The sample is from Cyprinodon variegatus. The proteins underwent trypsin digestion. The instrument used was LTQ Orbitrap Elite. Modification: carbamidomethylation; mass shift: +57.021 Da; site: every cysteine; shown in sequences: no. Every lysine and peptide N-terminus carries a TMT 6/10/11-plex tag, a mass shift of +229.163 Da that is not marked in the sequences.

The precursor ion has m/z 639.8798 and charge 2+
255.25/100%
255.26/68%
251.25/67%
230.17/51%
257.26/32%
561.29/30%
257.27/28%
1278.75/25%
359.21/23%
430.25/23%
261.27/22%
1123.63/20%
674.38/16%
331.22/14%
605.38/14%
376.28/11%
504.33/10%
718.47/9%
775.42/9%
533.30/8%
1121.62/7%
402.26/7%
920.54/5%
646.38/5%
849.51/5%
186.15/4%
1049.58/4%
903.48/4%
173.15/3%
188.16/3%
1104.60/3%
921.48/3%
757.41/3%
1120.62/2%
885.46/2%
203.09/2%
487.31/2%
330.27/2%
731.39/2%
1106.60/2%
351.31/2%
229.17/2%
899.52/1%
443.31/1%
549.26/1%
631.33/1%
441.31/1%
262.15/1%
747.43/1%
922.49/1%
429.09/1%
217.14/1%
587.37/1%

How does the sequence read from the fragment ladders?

The 2+ precursor ion, m/z 639.8798, has neutral mass 1277.745 Da.

The y ions, taken from the C-terminus, build up from water plus a proton (19.018):
y1 376.28: +357.26 = K(+229.16)
y2 504.33: +128.05 = Q
y3 605.38: +101.05 = T
y4 718.47: +113.09 = L/I
y5 849.51: +131.04 = M
y6 920.54: +71.03 = A
Mass difference, last y ion to MH+: 358.21 = E with the terminal +229.16

b series | from N-terminus | start H+ (1.007):
b1 359.21: +358.20 = E with the terminal +229.16
b2 430.25: +71.04 = A
b3 561.29: +131.04 = M
b4 674.38: +113.09 = L/I
b5 775.42: +101.04 = T
b6 903.48: +128.06 = Q
Interval from the last b ion to the full peptide (MH+ less H2O): 357.26 = K(+229.16)

For the matched peptide, EAMLTQK, the calculated mass is 1277.742 Da. The ladders do not distinguish L from I.

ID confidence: 0.99
Matched peaks:
376.28: y(1)
504.33: y(2)
605.38: y(3)
718.47: y(4)
849.51: y(5)
920.54: y(6)
359.21: b(1)
430.25: b(2)
561.29: b(3)
674.38: b(4)
775.42: b(5)
903.48: b(6)
487.31: y(2)-NH3
587.37: y(3)-H2O
757.41: b(5)-H2O
885.46: b(6)-H2O
331.22: a(1)
402.26: a(2)
533.30: a(3)
646.38: a(4)
747.43: a(5)
1278.75: prec
230.17: whole tag